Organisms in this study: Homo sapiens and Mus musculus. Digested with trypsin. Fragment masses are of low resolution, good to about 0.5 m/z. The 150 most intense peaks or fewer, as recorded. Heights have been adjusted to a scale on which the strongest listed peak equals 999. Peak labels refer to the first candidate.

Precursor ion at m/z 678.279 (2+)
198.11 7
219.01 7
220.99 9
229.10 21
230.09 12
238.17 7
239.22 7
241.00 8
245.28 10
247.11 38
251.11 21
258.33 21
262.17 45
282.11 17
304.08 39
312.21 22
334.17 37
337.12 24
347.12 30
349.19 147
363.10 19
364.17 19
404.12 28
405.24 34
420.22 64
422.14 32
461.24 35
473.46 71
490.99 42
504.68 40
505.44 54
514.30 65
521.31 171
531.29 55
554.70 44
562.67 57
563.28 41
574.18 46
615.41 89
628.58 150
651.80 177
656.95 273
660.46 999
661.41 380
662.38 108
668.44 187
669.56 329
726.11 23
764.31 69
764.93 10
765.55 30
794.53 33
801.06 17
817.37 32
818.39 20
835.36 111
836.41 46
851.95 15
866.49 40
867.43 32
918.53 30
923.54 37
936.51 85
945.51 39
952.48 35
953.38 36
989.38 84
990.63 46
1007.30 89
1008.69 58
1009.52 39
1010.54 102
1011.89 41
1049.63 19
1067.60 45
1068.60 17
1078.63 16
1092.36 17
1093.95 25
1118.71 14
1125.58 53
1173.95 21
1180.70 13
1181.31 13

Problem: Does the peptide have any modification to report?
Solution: Yes. Mods: carbamylation on the N-terminus.

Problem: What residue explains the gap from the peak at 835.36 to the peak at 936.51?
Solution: The spacing comes out at 101.15. That corresponds to threonine (T), residue mass 101.05.

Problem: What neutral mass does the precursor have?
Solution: The calculation (m/z − 1.00728) × 2 returns 1354.543 Da.

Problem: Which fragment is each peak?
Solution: 262.17 = y2, 347.12 = b3, 349.19 = y3, 404.12 = b4, 420.22 = y4, 521.31 = y5, 574.18 = b6-H2O, 628.58 = y12 2+, 669.56 = prec-H2O 2+, 764.31 = y7, 817.37 = b8-H2O, 835.36 = b8, 836.41 = b8 M+1, 936.51 = b9, 952.48 = y9, 989.38 = b10-H2O, 1007.30 = b10

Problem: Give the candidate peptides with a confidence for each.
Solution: {"[+43.0058]-GMDGSTNETASSR": "85%"}

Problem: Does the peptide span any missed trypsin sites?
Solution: It has none.